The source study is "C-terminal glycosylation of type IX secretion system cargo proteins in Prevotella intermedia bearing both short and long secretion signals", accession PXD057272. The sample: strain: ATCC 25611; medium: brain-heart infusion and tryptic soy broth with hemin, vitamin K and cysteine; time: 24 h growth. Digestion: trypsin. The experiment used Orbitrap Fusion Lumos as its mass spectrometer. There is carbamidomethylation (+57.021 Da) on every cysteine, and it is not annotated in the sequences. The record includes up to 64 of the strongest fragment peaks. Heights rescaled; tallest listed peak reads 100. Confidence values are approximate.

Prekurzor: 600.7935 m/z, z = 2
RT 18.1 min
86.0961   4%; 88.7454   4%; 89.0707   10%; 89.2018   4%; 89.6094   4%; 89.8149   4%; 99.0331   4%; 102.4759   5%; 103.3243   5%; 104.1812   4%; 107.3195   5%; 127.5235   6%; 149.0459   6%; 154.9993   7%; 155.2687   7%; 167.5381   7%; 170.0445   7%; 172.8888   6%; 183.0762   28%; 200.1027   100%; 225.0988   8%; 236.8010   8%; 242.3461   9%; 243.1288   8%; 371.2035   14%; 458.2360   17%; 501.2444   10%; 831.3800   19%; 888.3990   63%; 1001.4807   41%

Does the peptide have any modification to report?
No reportable modification.

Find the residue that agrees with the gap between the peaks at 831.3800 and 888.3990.
The difference is 57.0190, which corresponds to glycine (G), residue mass 57.0215.

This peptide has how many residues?
Residue count: 11.

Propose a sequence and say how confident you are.
AQIGCNVSHSK - near certain, 99%

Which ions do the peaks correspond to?
86.0961	imm L/I
183.0762	b2-NH3
200.1027	b2
225.0988	internal SH
371.2035	y3
458.2360	y4
501.2444	y9++
831.3800	y7
888.3990	y8
1001.4807	y9

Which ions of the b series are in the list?
b2.

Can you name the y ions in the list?
y3, y4, y7, y8 and y9.